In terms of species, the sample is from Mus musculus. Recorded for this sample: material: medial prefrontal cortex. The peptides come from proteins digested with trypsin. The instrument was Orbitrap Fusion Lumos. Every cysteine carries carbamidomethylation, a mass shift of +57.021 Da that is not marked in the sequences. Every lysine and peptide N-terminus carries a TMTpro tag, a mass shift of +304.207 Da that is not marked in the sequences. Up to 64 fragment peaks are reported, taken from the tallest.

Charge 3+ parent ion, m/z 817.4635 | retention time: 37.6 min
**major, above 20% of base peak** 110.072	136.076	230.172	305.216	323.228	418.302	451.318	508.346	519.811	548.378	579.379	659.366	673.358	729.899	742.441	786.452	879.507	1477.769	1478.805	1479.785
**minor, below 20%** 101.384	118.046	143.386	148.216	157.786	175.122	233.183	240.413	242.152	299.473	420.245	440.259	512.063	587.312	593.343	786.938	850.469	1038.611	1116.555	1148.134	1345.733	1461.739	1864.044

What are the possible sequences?
DKADFCIIHYAGK
How sure: 0.99

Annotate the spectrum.
  451.318 y(1)
  508.346 y(2)
  579.379 y(3)
  742.441 y(4)
  879.507 y(5)
  440.259 y(5)^2
  420.245 b(1)
  1038.611 b(4)
  519.811 b(4)^2
  593.343 b(5)^2
  1345.733 b(6)
  673.358 b(6)^2
  729.899 b(7)^2
  786.452 b(8)^2
  110.072 imm. H
  136.076 imm. Y
  305.216 tag ion